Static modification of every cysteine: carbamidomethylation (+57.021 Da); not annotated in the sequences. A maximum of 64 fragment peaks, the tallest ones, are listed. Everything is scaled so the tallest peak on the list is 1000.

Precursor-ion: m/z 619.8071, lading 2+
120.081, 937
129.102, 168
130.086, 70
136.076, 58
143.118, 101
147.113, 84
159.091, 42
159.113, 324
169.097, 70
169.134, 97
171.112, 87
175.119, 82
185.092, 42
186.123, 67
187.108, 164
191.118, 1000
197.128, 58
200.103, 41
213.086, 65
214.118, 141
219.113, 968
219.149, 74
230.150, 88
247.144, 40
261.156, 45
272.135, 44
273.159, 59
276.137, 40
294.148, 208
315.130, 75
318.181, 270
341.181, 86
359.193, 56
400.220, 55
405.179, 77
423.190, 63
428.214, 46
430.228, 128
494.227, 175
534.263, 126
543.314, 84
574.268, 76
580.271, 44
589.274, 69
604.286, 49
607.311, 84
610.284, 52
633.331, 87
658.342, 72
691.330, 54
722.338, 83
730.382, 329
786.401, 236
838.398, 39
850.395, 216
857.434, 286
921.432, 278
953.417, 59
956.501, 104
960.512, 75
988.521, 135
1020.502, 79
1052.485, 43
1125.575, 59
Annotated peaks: y1 147.113, y2 294.148, y3 423.190, y4 494.227, y5 607.311, y6 722.338, y8 850.395, y9 921.432, y10 1020.502, b2 219.113, b3 318.181, y1-H2O 129.102, y1-NH3 130.086, y2-CH4SO 230.150, y2-H2O 276.137, y3-CH4SO 359.193, y3-H2O 405.179, y4-CH4SO 430.228, y5-CH4SO 543.314, y6-CH4SO 658.342, y8-CH4SO 786.401, y9-CH4SO 857.434, y10-CH4SO 956.501, a2 191.118, VA-CO internal 143.118, VA internal 171.112, AGA internal 200.103, FV-CO internal 219.149, FV internal 247.144, AGAD internal 315.130, immonium F 120.081
Shortlist:
- AFVAGADIAEM(ox)K (prob. 0.99)
Precursor error: -1.3 ppm
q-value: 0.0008
Precursor neutral mass: 1237.600 Da
Stretches of unproven order: A1-F2, G5-A6

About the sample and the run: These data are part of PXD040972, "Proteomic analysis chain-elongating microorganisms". The sample: organism: Clostridium kluyveri-dominated enrichment culture; material: cell pellet; medium: mineral medium. Cleaved with trypsin. Fragment spectra were generated by HCD and measured on Q Exactive.